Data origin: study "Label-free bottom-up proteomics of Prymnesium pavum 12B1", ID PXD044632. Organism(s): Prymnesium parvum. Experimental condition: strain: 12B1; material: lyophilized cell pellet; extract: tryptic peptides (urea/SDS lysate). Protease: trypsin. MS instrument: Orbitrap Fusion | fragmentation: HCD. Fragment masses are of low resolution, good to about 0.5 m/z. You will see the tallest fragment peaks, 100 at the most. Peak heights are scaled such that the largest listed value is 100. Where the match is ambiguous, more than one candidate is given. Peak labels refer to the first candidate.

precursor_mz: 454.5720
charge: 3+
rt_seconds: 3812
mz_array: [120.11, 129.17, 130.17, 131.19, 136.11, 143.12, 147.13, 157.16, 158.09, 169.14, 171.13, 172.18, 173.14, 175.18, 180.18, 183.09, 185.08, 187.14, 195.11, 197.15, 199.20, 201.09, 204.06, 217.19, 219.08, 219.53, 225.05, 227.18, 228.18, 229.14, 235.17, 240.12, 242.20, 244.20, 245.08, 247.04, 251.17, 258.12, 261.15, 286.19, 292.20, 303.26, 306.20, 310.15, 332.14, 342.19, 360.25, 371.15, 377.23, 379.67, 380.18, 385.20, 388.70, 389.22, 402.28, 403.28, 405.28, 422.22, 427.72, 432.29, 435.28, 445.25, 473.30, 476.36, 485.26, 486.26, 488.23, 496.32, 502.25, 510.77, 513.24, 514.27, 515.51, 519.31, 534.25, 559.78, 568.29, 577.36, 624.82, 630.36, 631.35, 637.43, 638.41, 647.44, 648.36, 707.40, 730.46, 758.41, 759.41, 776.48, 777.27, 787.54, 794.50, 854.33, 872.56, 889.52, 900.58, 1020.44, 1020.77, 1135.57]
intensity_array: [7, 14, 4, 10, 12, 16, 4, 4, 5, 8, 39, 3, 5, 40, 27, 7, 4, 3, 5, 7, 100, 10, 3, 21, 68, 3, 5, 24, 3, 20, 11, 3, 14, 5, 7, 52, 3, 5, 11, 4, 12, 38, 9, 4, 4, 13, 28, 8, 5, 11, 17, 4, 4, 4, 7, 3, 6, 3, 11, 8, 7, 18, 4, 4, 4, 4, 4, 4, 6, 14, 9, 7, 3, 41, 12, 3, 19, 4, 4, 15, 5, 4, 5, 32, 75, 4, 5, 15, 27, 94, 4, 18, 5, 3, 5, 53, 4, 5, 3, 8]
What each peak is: 175.18 [y1], 303.26 [y2], 432.29 [y3], 519.31 [y4], 648.36 [y5], 776.48 [y6], 388.70 [y6 2+], 889.52 [y7], 510.77 [y8 2+], 1135.57 [y9], 568.29 [y9 2+], 624.82 [y10 2+], 227.18 [b2], 342.19 [b3], 473.30 [b4], 422.22 [b7 2+], 157.16 [y1-H2O], 158.09 [y1-NH3], 286.19 [y2-NH3], 630.36 [y5-H2O], 758.41 [y6-H2O], 759.41 [y6-NH3], 199.20 [a2], 379.67 [y6-H2O 2+ or y9 3+], 445.25 [y7 2+ or a4]
Candidates, best first:
#1 LLDMLQESEKR - very high
Monoisotopic mass: 1360.7021 Da | Explained intensity: 47% | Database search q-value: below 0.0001 | Neutral mass: 1360.694 Da | Order not fixed by the main ion series: none